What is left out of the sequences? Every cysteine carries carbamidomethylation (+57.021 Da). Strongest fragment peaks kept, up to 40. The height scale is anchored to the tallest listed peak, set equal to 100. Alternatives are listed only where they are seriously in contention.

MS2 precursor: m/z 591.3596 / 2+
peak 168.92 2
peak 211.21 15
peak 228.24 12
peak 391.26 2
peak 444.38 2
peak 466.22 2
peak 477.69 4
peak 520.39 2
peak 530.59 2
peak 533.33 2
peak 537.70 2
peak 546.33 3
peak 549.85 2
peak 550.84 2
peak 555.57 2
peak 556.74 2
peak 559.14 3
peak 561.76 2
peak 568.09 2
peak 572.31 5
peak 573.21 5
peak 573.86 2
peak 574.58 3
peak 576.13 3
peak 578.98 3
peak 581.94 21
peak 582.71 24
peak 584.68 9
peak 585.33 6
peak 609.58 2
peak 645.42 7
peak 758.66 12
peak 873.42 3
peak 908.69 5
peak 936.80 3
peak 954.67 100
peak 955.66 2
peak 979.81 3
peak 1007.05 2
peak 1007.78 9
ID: ARPVLVNSAVR (very high)
PTMs: none | Error: +0.5 ppm | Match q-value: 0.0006 | Measured neutral mass: 1180.705 Da | Order not shown by the fragments: A1-R2, P3-V4, N7-A9
Matched peaks:
peak 168.92 2 (?)
peak 211.21 15 (b2-NH3)
peak 228.24 12 (b2)
peak 391.26 2 (?)
peak 444.38 2 (?)
peak 466.22 2 (?)
peak 477.69 4 (?)
peak 520.39 2 (b5-NH3)
peak 530.59 2 (?)
peak 533.33 2 (?)
peak 537.70 2 (b5)
peak 546.33 3 (y5)
peak 549.85 2 (?)
peak 550.84 2 (?)
peak 555.57 2 (?)
peak 556.74 2 (?)
peak 559.14 3 (?)
peak 561.76 2 (?)
peak 568.09 2 (?)
peak 572.31 5 (?)
peak 573.21 5 (?)
peak 573.86 2 (?)
peak 574.58 3 (?)
peak 576.13 3 (?)
peak 578.98 3 (?)
peak 581.94 21 (?)
peak 582.71 24 (precursor-H2O²⁺)
peak 584.68 9 (?)
peak 585.33 6 (?)
peak 609.58 2 (?)
peak 645.42 7 (y6)
peak 758.66 12 (y7)
peak 873.42 3 (?)
peak 908.69 5 (b9)
peak 936.80 3 (y9-H2O)
peak 954.67 100 (y9)
peak 955.66 2 (y9 iso1)
peak 979.81 3 (a10)
peak 1007.05 2 (?)
peak 1007.78 9 (b10)

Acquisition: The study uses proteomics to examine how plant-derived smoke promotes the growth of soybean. Experimental condition: organism: Glycine max (soybean). Enzyme: trypsin. The mass spectrometer used for acquisition was LTQ Orbitrap. Expect fragment mass errors of up to 0.5 m/z.